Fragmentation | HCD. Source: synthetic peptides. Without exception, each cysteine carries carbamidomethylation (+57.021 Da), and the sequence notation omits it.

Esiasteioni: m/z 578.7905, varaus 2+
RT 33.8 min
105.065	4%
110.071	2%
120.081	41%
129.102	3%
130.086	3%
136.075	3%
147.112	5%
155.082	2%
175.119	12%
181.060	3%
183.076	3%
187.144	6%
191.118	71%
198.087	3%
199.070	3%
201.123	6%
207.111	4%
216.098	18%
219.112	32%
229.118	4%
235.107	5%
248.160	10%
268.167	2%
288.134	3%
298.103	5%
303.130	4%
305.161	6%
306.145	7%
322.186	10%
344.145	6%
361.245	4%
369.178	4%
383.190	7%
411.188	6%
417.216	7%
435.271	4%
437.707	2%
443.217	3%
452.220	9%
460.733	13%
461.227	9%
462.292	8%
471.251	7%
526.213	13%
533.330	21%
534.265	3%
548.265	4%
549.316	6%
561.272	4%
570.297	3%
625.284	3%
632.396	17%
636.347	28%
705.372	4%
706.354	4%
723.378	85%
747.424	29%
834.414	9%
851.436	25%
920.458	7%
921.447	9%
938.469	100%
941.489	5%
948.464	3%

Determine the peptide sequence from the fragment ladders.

Precursor: m/z 578.7905; charge: 2+; neutral mass: 1155.566 Da.

y ladder from the C-terminus, baseline water + proton = 19.018:
y1 175.119: +156.101 = R
y2 322.186: +147.067 = F
y3 435.271: +113.085 = L/I
y4 549.316: +114.045 = N
y5 636.347: +87.031 = S
y6 723.378: +87.031 = S
y7 851.436: +128.058 = Q
y8 938.469: +87.033 = S
From the last y ion up to MH+: 218.10 = a gap that fits A + F (order open)

From a start of one proton (1.007), the b ions read from the N-terminal end:
b2 219.112: +218.105 = a gap that fits A + F (order open)
b3 306.145: +87.033 = S

Together the steps give <218.105>SQSSNLFR, with each open stretch written as its mass. L stands for leucine or isoleucine, which have the same mass.

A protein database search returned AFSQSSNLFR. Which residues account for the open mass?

The gap of 218.105 is AF, calculated 218.106.
Calculated mass 1155.567 Da; observed 1155.566 Da.

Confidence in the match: 99%
Identified fragments:
imm. F 120.081
y1 175.119
a2 191.118
int(SQ-18) 198.087
int(FS-28) 207.111
int(SQ) 216.098
b2 219.112
int(FS) 235.107
b3-18 288.134
int(SQS) 303.130
y2-17 305.161
b3 306.145
y2 322.186
y7-18(2+) 417.216
y3 435.271
y8-18(2+) 460.733
y8-17(2+) 461.227
y9-18(2+) 534.265
y4 549.316
y5 636.347
y6-18 705.372
y6-17 706.354
y6 723.378
y7-17 834.414
y7 851.436
y8-18 920.458
y8-17 921.447
y8 938.469